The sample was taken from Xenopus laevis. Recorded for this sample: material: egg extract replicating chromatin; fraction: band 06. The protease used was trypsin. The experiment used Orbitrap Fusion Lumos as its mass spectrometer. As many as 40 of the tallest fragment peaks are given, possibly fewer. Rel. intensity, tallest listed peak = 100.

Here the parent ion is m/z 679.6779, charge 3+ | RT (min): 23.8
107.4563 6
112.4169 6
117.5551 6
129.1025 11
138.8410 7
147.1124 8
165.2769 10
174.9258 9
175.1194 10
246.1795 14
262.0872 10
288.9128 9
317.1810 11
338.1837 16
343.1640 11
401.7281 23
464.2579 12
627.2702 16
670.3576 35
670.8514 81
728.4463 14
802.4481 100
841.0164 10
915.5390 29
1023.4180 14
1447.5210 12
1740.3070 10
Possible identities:
  TSGVVTC(cam)C(cam)TGVLPQLSMVK: 0.90
Modifications: carbamidomethylation on C7 and carbamidomethylation on C8 | Calculated monoisotopic mass: 2036.0105 Da | Mass error: +0.7 ppm | Share of listed intensity explained: 44% | Measured neutral mass: 2036.012 Da | Order not shown by the fragments: T1-G10, P13-L15, S16-M17
Peak annotations: y7 802.4481 | y8 915.5390 | y7++ 401.7281 | y2 246.1795 | b10 1023.4180 | y4 464.2579 | y1-H2O 129.1025 | internal TC(cam) 262.0872 | y1 147.1124